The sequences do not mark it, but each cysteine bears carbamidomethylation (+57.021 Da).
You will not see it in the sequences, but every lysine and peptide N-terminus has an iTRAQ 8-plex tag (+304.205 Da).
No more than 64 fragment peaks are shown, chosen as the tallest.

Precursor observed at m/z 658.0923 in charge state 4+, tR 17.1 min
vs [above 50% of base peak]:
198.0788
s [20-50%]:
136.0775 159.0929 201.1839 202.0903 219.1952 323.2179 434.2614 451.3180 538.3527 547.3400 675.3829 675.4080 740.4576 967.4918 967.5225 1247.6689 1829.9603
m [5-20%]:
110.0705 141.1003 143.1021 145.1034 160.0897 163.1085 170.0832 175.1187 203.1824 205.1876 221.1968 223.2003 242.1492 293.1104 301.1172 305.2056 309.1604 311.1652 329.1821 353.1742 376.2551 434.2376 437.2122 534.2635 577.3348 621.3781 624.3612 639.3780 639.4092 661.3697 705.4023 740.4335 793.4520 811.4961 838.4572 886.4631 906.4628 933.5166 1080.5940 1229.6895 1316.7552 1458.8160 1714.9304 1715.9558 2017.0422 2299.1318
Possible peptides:
#1 EIQYELQSSPPNQATTSK 99%
Modifications: only the fixed ones
Molecular formula: C100[13C]14H185N29[15N]2O39
Theoretical neutral mass: 2628.3856 Da
Precursor mass error: -17.3 ppm
Matched intensity: 33%
Cleavages seen: 12 of 17
Order taken from the database: Q7-S9, P10-Q13
Ion assignments: 136.0775 is immonium Y, 329.1821 is internal LQS, 434.2614 is b1, 451.3180 is y1, 538.3527 is y2, 547.3400 is b2, 621.3781 is y3-H2O, 624.3612 is y9(2+), 639.4092 is y3, 675.4080 is b3, 740.4576 is y4, 811.4961 is y5, 838.4572 is b4, 967.4918 is b5, 1080.5940 is b6, 1229.6895 is y9-H2O, 1247.6689 is y9

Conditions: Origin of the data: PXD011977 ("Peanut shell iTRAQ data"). The sample is from Arachis hypogaea. Sample details: run type: fraction series; material: shell; extract: high-pH reversed-phase peptide fraction; itraq channels: mixed treatment conditions. Enzyme: trypsin. Data acquired on TripleTOF 5600.